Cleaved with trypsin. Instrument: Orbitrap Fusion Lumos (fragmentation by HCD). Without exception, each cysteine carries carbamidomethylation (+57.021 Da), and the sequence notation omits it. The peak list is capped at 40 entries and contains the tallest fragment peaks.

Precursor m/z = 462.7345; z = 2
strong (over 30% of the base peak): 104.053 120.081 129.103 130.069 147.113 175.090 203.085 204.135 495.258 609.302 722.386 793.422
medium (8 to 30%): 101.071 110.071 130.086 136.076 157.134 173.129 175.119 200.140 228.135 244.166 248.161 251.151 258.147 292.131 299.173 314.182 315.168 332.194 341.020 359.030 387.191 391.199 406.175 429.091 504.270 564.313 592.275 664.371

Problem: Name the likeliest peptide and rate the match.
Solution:
* MALNYQGK (prob. 99%)

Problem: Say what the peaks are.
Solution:
Imm-Q	101.07
Imm-M	104.05
y1-18	129.10
y1-17	130.09
Imm-Y	136.08
y1	147.11
a2	175.09
LN-28 internal	200.14
b2	203.09
y2	204.14
LN internal	228.14
YQ internal	292.13
ALN internal	299.17
y3-18	314.18
y3-17	315.17
y3	332.19
LNY internal	391.20
NYQ internal	406.18
y4	495.26
y5-17	592.28
y5	609.30
y6	722.39
y7	793.42

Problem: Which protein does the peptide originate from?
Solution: Phospholipid-transporting ATPase IG (ATP11C, Q8NB49), residues 273 to 280.

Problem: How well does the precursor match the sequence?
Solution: By calculation the m/z is 462.7340, which means an error of +1.0 ppm.